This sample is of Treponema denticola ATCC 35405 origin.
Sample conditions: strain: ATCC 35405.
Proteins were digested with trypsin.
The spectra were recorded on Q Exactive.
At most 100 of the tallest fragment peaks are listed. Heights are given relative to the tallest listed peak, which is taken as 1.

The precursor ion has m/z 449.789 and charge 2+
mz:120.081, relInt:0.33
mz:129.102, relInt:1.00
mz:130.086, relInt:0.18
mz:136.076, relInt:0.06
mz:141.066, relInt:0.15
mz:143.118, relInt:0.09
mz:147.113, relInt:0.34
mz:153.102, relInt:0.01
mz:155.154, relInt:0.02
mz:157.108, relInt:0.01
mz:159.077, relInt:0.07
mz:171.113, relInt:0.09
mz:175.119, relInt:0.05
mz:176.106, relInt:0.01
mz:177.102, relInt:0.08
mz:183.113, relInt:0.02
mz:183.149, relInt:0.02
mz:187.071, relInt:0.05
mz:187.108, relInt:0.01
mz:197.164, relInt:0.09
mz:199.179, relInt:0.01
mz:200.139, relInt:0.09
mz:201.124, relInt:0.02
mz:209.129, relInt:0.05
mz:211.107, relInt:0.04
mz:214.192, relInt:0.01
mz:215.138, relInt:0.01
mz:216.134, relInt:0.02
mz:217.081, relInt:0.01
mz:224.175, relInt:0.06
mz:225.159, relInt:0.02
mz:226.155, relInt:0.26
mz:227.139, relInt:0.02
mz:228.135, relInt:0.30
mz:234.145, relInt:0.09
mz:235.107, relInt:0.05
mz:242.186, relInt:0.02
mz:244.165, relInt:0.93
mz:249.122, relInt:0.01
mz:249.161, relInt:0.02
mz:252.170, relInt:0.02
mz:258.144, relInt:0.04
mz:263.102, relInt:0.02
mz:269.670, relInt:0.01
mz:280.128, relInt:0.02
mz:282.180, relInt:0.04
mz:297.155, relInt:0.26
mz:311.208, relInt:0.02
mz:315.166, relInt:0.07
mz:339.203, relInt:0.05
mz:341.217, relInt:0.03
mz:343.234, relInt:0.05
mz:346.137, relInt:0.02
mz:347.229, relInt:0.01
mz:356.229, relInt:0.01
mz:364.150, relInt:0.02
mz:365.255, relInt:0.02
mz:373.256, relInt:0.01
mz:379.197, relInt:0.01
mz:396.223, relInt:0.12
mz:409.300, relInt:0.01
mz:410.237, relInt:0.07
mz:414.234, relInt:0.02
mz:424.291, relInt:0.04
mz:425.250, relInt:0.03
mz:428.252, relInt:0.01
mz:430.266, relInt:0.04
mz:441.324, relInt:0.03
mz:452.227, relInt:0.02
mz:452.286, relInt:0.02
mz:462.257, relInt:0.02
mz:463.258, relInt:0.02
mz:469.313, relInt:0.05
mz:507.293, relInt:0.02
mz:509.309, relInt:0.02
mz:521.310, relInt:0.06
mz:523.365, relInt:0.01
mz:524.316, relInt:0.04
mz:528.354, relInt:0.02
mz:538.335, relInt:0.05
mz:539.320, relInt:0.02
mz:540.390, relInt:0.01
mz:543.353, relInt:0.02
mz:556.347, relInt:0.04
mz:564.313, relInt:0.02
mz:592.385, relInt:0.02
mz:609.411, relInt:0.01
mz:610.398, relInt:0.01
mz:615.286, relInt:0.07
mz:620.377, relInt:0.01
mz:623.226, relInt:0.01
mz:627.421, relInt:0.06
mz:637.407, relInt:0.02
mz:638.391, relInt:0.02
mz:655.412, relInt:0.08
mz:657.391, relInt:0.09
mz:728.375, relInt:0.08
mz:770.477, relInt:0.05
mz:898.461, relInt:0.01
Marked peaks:
147.113,y(1) +K
244.165,y(2) +P
343.234,y(3) +V
430.266,y(4) +S
543.353,y(5) +L
657.391,y(6) +N
770.477,y(7) +L
242.186,b(2) +KL
356.229,b(3) +N
469.313,b(4) +L
556.347,b(5) +S
655.412,b(6) +V
129.102,y(1)-H2O
130.086,y(1)-NH3
227.139,y(2)-NH3
224.175,b(2)-H2O
225.159,b(2)-NH3
339.203,b(3)-NH3
452.286,b(4)-NH3
226.155,b(4)-H2O^2
538.335,b(5)-H2O
539.320,b(5)-NH3
269.670,b(5)-H2O^2
637.407,b(6)-H2O
638.391,b(6)-NH3
214.192,a(2)
528.354,a(5)
627.421,a(6)
297.155,internal NLS-H2O
315.166,internal NLS
341.217,internal LNL
414.234,internal NLSV
428.252,internal LNLS
Candidate sequences:
  KLNLSVPK - 99%
Mods: none | Molecular formula: C41H75N11O11 | Calculated mass: 897.5648 Da | Intensity explained: 58% | Backbone bonds with an ion: 7 of 7 | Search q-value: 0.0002 | Residues the ladder does not order: none